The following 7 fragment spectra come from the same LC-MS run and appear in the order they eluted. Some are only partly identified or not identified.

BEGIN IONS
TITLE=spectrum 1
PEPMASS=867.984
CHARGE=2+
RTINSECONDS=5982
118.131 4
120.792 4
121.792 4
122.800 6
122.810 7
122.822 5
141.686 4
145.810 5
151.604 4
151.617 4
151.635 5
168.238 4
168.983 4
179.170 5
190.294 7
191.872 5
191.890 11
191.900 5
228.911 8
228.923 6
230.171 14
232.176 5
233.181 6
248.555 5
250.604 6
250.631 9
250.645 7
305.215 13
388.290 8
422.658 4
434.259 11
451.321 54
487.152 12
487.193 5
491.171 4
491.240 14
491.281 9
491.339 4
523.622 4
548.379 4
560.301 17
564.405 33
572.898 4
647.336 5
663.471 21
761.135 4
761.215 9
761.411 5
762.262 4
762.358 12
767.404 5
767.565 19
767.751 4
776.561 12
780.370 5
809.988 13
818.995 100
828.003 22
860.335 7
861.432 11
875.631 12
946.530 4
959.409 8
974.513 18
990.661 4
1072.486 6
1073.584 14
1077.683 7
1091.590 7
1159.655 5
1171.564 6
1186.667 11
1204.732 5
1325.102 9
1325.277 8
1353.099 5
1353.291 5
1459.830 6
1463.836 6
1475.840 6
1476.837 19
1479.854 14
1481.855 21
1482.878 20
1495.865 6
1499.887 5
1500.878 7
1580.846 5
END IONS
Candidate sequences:
1. (+304.21)-EGS(+79.97)SDVLVIK(+304.21) 0.95
2. (+304.21)-EGSS(+79.97)DVLVIK(+304.21) 0.05
The doubt is over which residue is modified.
Order not fixed by the main ion series: none
Identified fragments (first sequence): intact tag = 305.215, b_1 = 434.259, y_1 = 451.321, b_2 = 491.281, b_3-H3PO4 = 560.301, y_2 = 564.405, b_4-H3PO4 = 647.336, y_3 = 663.471, b_5-H3PO4 = 762.358, y_4 = 776.561, precursor-H3PO4++ = 818.995, b_5 = 860.335, b_6-H3PO4 = 861.432, y_5 = 875.631, b_6 = 959.409, b_7-H3PO4 = 974.513, y_6 = 990.661, b_7 = 1072.486, b_8-H3PO4 = 1073.584, y_7 = 1077.683, b_8 = 1171.564, b_9-H3PO4 = 1186.667

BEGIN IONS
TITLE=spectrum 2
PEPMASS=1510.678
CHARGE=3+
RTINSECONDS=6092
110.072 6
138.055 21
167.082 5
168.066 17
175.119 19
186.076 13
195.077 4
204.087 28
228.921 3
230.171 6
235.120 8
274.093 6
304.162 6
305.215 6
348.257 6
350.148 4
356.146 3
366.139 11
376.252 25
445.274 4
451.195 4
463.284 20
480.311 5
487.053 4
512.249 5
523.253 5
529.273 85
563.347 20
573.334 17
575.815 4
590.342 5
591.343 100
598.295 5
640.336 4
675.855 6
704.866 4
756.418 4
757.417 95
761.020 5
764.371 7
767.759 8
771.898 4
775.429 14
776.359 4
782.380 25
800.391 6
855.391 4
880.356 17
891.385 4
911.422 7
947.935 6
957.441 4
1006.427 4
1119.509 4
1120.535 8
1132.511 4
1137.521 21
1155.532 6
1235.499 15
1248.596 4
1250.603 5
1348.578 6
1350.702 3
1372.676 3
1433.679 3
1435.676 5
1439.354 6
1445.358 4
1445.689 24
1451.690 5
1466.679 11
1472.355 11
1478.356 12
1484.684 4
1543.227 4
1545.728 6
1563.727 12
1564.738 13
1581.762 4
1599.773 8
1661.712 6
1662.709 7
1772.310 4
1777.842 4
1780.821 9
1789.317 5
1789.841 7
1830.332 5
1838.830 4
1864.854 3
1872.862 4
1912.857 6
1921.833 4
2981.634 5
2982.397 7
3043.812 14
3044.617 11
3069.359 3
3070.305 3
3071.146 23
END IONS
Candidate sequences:
1. (+304.21)-ASQPS(+79.97)PPAQEAGYSTLAQSYTPDHPSELPEEPSS(+79.97)PQER 0.98
Order not fixed by the main ion series: P4-S5, P6-A8, E10-H24, P25-E27, P29-E31, P32-S34, P35-Q36
Identified fragments: immonium H = 110.072, y_1 = 175.119, int(HP) = 235.120, y_2 = 304.162, intact tag = 305.215, a_1 = 348.257, int(PDH) = 350.148, int(PEE) = 356.146, b_1 = 376.252, b_2-H2O = 445.274, int(TPDH) = 451.195, b_2 = 463.284, y_4-NH3 = 512.249, int(PPAQE) = 523.253, y_4 = 529.273, a_3 = 563.347, b_3-H2O = 573.334, b_3 = 591.343, y_5-H3PO4 = 598.295, b_5-H3PO4 = 757.417, y_7-H3PO4 = 782.380, b_5 = 855.391, y_7 = 880.356, y_8-H3PO4 = 911.422, b_8 = 1120.535, y_20-H3PO4++ = 1132.511, y_10-H3PO4 = 1137.521, y_10 = 1235.499, b_9 = 1248.596, y_11-H3PO4 = 1250.603, y_11 = 1348.578, b_11-H3PO4 = 1350.702, y_13-H3PO4 = 1466.679, y_14-H3PO4 = 1563.727, y_14-H3PO4 M+1 = 1564.738, y_14 = 1661.712, y_14 M+1 = 1662.709, y_33-H3PO4++ = 1789.317, b_15-H2O = 1838.830, y_17-H3PO4 = 1912.857

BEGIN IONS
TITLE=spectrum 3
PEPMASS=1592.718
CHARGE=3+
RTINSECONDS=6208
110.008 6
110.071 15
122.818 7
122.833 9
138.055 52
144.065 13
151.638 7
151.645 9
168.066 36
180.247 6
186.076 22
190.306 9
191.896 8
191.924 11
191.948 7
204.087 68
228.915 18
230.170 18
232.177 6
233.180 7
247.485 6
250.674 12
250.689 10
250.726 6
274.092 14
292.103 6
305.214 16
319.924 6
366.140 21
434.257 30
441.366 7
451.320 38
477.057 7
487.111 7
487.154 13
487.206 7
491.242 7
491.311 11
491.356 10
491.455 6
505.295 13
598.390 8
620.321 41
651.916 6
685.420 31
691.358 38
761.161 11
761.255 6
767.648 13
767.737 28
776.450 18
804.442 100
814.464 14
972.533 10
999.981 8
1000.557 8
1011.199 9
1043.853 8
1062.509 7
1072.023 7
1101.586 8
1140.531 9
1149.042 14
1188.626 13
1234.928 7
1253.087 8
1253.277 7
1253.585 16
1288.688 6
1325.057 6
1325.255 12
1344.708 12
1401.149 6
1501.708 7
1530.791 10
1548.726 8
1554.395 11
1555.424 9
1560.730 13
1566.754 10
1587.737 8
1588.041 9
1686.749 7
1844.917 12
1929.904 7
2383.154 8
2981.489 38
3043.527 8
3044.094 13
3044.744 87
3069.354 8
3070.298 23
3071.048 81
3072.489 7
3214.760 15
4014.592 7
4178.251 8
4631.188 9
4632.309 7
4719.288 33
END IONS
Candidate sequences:
1. (+304.21)-EADALPASTQEQDQAHGSSS(+79.97)PEPAGSPSEGEGVSTWESFK(+304.21) 0.40
2. (+304.21)-EADALPAS(+79.97)TQEQDQAHGSSSPEPAGSPSEGEGVSTWESFK(+304.21) 0.15
3. (+304.21)-EADALPASTQEQDQAHGS(+79.97)SSPEPAGSPSEGEGVSTWESFK(+304.21) 0.10
4. (+304.21)-EADALPASTQEQDQAHGSS(+79.97)SPEPAGSPSEGEGVSTWESFK(+304.21) 0.10
The doubt is over which residue is modified.
Identified fragments (first sequence): immonium H = 110.071, intact tag = 305.214, b_1 = 434.257, y_1 = 451.320, b_2 = 505.295, y_2 = 598.390, b_3 = 620.321, y_3 = 685.420, b_4 = 691.358, a_5 = 776.450, b_5 = 804.442, y_4 = 814.464, b_7 = 972.533, y_6 = 1101.586, b_20-H3PO4++ = 1149.042, y_7 = 1188.626, y_9 = 1344.708, y_11 = 1530.791

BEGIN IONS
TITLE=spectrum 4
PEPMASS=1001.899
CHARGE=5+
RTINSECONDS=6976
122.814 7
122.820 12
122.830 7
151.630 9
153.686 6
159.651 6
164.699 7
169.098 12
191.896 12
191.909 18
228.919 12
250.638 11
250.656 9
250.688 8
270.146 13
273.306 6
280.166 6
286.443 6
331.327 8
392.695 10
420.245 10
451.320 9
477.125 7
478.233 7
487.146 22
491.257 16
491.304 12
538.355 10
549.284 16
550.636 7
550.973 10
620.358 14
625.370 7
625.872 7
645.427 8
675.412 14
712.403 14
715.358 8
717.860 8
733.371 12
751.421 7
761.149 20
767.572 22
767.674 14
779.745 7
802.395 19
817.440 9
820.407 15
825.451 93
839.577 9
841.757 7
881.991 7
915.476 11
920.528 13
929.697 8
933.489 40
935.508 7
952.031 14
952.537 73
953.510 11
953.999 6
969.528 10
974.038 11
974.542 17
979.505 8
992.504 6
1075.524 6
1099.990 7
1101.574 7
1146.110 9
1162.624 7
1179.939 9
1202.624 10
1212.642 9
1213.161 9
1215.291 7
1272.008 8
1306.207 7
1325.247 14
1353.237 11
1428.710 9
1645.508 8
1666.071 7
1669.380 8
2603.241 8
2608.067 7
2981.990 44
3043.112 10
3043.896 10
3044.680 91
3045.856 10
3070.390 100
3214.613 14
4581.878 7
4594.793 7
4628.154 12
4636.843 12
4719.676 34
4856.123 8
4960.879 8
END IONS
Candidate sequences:
1. (+304.21)-DEPSSLPATPEVTEPM(+15.99)VVSVPS(+79.97)LES(+79.97)PSLPESSPNHILHSK(+304.21) 0.30
2. (+304.21)-DEPSSLPATPEVTEPM(+15.99)VVS(+79.97)VPSLES(+79.97)PSLPESSPNHILHSK(+304.21) 0.30
3. (+304.21)-DEPSSLPATPEVT(+79.97)EPM(+15.99)VVSVPSLES(+79.97)PSLPESSPNHILHSK(+304.21) 0.15
4. (+304.21)-DEPSSLPATPEVTEPM(+15.99)VVS(+79.97)VPS(+79.97)LESPSLPESSPNHILHSK(+304.21) 0.05
The doubt is over which residue is modified.
Identified fragments (first sequence): int(PAT) = 270.146, b_1 = 420.245, y_1 = 451.320, y_2 = 538.355, b_2 = 549.284, y_12+++ = 550.636, y_12+++ M+1 = 550.973, y_8++ = 625.370, y_8++ M+1 = 625.872, y_3 = 675.412, y_10++ = 712.403, b_4-H2O = 715.358, b_4 = 733.371, b_5-H2O = 802.395, b_5 = 820.407, y_12++ = 825.451, y_13++ = 881.991, b_6-H2O = 915.476, b_6 = 933.489, y_15++ = 974.038, y_15++ M+1 = 974.542, b_8 = 1101.574, b_9 = 1202.624, b_11 = 1428.710, y_20-NH3 = 2603.241

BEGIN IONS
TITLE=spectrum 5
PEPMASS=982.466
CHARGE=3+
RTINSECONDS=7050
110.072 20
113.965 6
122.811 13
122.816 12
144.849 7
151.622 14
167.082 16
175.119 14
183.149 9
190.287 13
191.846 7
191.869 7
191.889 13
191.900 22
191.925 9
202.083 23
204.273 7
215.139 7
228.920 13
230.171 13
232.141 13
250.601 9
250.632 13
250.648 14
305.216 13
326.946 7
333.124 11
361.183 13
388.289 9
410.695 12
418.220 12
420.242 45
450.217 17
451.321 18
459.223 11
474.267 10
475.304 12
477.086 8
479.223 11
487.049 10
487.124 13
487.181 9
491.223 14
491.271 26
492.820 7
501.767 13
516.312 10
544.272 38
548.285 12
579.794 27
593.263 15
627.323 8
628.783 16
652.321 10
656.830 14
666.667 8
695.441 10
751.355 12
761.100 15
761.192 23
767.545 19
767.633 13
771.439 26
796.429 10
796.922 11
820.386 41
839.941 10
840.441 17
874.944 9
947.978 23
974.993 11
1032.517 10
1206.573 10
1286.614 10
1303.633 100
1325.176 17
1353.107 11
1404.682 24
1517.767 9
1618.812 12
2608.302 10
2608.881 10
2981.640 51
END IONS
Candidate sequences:
1. (+304.21)-DPSM(+15.99)S(+79.97)PLGAATLTPSSTC(+57.02)PSLIEGR 0.95
Order not fixed by the main ion series: P2-M4, S5-A10, T17-C18, P19-L21
Identified fragments: y_1 = 175.119, y_2 = 232.141, intact tag = 305.216, y_3 = 361.183, b_1 = 420.242, y_4 = 474.267, y_12++ = 652.321, b_4 = 751.355, y_7 = 771.439, b_5-H3PO4 = 820.386, y_9 = 1032.517, y_11 = 1206.573, y_12-NH3 = 1286.614, y_12 = 1303.633, y_13 = 1404.682, y_14 = 1517.767, y_15 = 1618.812

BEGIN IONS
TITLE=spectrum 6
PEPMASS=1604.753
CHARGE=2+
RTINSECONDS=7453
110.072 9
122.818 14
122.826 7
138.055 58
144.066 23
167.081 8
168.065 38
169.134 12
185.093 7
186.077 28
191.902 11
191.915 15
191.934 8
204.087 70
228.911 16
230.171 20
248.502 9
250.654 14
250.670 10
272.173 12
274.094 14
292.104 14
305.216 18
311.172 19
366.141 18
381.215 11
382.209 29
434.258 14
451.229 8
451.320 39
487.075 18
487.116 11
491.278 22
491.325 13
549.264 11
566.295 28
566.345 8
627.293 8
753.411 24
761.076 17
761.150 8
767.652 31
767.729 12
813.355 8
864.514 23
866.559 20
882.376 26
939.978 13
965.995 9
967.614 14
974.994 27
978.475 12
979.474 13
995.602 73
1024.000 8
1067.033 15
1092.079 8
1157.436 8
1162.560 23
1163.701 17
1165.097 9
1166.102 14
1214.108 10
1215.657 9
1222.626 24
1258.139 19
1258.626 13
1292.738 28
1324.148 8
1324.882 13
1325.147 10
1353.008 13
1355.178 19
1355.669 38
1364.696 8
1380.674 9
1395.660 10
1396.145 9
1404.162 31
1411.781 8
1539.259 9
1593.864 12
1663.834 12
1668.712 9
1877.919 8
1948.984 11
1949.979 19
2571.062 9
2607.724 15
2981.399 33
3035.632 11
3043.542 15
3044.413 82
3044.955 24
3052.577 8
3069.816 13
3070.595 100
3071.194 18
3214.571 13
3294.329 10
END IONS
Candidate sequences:
1. (+304.21)-EK(+304.21)EPAEGNES(+79.97)SEAPSPVNAMNSFV 0.60
2. (+304.21)-EK(+304.21)EPAEGNESS(+79.97)EAPSPVNAMNSFV 0.30
The doubt is over which residue is modified.
Identified fragments (first sequence): intact tag = 305.216, b_1 = 434.258, b_2 = 866.559, a_3 = 967.614, b_13-H3PO4++ = 974.994, y_9 = 978.475, y_9 M+1 = 979.474, b_3 = 995.602, b_15-H3PO4++ = 1067.033, y_11 = 1162.560, b_5 = 1163.701, b_17-H3PO4++ = 1165.097, b_6 = 1292.738, b_13-H3PO4 = 1948.984, b_13-H3PO4 M+1 = 1949.979

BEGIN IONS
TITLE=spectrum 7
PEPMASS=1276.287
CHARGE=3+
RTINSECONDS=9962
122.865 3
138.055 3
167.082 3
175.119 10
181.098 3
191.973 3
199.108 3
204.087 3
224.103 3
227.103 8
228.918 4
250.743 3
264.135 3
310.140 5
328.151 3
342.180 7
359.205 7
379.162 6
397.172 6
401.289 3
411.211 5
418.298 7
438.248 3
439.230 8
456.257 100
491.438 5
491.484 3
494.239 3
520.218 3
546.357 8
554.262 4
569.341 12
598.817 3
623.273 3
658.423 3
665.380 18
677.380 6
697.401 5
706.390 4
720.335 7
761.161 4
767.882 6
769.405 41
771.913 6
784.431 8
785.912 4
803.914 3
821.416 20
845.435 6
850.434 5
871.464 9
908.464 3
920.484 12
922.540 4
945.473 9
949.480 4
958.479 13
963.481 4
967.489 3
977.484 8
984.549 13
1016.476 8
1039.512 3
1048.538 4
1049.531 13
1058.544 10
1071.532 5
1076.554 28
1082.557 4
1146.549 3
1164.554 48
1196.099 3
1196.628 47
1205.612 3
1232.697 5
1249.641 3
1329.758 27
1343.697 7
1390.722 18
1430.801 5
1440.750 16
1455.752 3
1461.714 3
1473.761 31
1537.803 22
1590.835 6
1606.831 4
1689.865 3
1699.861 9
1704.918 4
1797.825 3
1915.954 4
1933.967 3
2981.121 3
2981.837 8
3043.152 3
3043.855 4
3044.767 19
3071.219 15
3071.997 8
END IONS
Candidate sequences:
1. (+304.21)-DSVASGSS(+79.97)VPSS(+79.97)PVSESVLC(+57.02)TPPNVTYASVILR 0.35
2. (+304.21)-DSVASGSS(+79.97)VPSSPVSES(+79.97)VLC(+57.02)TPPNVTYASVILR 0.10
3. (+304.21)-DSVASGSS(+79.97)VPSSPVS(+79.97)ESVLC(+57.02)TPPNVTYASVILR 0.10
4. (+304.21)-DSVASGSS(+79.97)VPS(+79.97)SPVSESVLC(+57.02)TPPNVTYASVILR 0.05
The doubt is over which residue is modified.
Identified fragments (first sequence): y_1 = 175.119, y_3 = 401.289, y_6 = 658.423, y_12++ = 665.380, b_4 = 677.380, b_7 = 908.464, y_8 = 922.540, b_8-H3PO4 = 977.484, b_9-H3PO4 = 1076.554, y_11 = 1232.697, y_12 = 1329.758, y_13 = 1430.801, y_14 = 1590.835

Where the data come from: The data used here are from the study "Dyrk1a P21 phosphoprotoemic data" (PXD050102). Organism: Mus musculus. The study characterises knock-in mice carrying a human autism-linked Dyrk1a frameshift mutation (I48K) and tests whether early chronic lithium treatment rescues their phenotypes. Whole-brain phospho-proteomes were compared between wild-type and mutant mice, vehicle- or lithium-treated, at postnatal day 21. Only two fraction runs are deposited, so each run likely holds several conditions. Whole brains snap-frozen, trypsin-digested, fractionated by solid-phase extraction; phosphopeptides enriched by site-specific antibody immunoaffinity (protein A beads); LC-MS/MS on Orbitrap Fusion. Conditions of this sample: material: whole brain; time: postnatal day 21; extract: phosphopeptide immunoaffinity enrichment. Proteolytic enzyme: trypsin. Run on Orbitrap Fusion, fragmented with HCD.